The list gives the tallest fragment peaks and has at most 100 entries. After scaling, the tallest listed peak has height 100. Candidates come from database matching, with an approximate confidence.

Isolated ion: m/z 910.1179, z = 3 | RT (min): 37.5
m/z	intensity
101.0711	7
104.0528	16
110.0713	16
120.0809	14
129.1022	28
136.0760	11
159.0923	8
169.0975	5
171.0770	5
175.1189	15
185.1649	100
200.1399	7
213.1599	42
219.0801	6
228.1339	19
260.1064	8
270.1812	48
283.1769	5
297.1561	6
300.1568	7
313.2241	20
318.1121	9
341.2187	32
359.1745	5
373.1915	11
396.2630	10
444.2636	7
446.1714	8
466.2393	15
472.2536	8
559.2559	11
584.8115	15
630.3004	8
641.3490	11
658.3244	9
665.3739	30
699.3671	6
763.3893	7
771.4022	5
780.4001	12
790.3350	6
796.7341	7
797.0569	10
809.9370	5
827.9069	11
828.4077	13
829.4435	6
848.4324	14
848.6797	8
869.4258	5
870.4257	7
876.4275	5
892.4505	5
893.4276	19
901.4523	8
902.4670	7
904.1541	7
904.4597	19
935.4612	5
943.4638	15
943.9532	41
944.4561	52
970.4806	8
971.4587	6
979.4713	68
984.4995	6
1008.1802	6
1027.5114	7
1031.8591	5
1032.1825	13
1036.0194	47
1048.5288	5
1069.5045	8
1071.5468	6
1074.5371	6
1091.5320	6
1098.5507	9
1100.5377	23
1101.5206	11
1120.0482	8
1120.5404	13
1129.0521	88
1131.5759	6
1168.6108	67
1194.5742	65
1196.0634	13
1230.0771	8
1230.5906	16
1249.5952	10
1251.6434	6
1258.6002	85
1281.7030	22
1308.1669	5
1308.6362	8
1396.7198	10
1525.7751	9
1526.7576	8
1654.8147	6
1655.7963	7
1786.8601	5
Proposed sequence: LVGAMGELATMEEDLPKYDAKGYAR
Probability correct: 99%
Other candidates: none close
PTMs: none
Mass error: +2.6 ppm
Explained intensity: 74%
Backbone bonds with an ion: 19 of 24
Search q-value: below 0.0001
From protein: Corrinoid adenosyltransferase (Amuc_0913, B2UQL0)
Residues: 64-88
Organism: Akkermansia muciniphila
Measured neutral mass: 2727.332 Da
Order taken from the database: L1-V2, T10-M11, A20-K21, G22-A24
Annotation: 175.1189 = y1, 466.2393 = y4, 665.3739 = y6, 780.4001 = y7, 943.4638 = y8, 1071.5468 = y9, 1168.6108 = y10, 584.8115 = y10²⁺, 1281.7030 = y11, 641.3490 = y11²⁺, 1396.7198 = y12, 1525.7751 = y13, 763.3893 = y13²⁺, 1654.8147 = y14, 827.9069 = y14²⁺, 943.9532 = y16²⁺, 979.4713 = y17²⁺, 1036.0194 = y18²⁺, 1100.5377 = y19²⁺, 1129.0521 = y20²⁺, 1194.5742 = y21²⁺, 1230.0771 = y22²⁺, 1258.6002 = y23²⁺, 213.1599 = b2, 270.1812 = b3, 341.2187 = b4, 472.2536 = b5, 658.3244 = b7, 771.4022 = b8, 1074.5371 = b11, 893.4276 = b17²⁺, 970.4806 = y17-H2O²⁺, 1027.5114 = y18-NH3²⁺, 1091.5320 = y19-H2O²⁺, 1120.0482 = y20-H2O²⁺, 1120.5404 = y20-NH3²⁺, 1249.5952 = y23-H2O²⁺, 185.1649 = a2, 313.2241 = a4, 444.2636 = a5, 200.1399 = int. AK, 228.1339 = int. VGA, 260.1064 = int. GAM, 300.1568 = int. GEL, 318.1121 = int. MGE, 359.1745 = int. VGAM, 104.0528 = imm. M, 136.0760 = imm. Y, 828.4077 = y14²⁺ M+1, 944.4561 = y16²⁺ M+1

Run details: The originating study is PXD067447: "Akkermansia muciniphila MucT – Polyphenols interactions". Sample species: Akkermansia muciniphila ATCC BAA-835. Experimental condition: strain: MucT (ATCC BAA-835); material: cells; medium: basal medium; treatment: vehicle control; time: 21 h. Digest: trypsin. The fragmentation method was HCD, and the measurements were made on Orbitrap Exploris 480.